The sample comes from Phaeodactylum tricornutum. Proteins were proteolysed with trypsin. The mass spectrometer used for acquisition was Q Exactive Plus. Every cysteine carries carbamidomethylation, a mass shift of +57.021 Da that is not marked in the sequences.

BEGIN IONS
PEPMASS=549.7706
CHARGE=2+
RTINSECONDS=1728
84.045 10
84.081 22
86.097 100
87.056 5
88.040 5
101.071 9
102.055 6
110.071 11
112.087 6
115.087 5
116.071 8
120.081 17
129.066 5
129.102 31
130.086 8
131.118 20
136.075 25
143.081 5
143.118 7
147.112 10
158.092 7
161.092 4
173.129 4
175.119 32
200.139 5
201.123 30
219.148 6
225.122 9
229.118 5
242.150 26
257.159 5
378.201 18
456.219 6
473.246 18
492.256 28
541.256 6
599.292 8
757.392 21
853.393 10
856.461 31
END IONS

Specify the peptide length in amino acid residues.
A total of 8 residues.

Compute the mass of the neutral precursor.
1097.527 Da, obtained as 2 × (m/z − 1.00728).

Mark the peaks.
86.097 [Imm-L/I], 87.056 [Imm-N], 88.040 [a1], 112.087 [Imm-R-NH3], 120.081 [Imm-F], 136.075 [Imm-Y], 158.092 [y1-NH3], 175.119 [y1], 201.123 [a2], 229.118 [b2], 378.201 [y5 2+], 492.256 [y7 2+], 541.256 [precursor-NH3 2+], 599.292 [y4], 853.393 [y6-NH3]

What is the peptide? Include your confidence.
DLDRFNYR
Posterior probability: 99%
Not ruled out: none

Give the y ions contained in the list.
y1, y4, y5 and y7.

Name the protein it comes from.
Carbonic anhydrase (PTTT1_LOCUS47138, A0A8J9SF66), residues 23 to 30.

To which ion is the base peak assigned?
m/z 86.097 is labelled Imm-L/I, which refers to the immonium ion of leucine or isoleucine.

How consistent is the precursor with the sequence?
The mass error is +1.1 ppm, as the calculated m/z is 549.7700.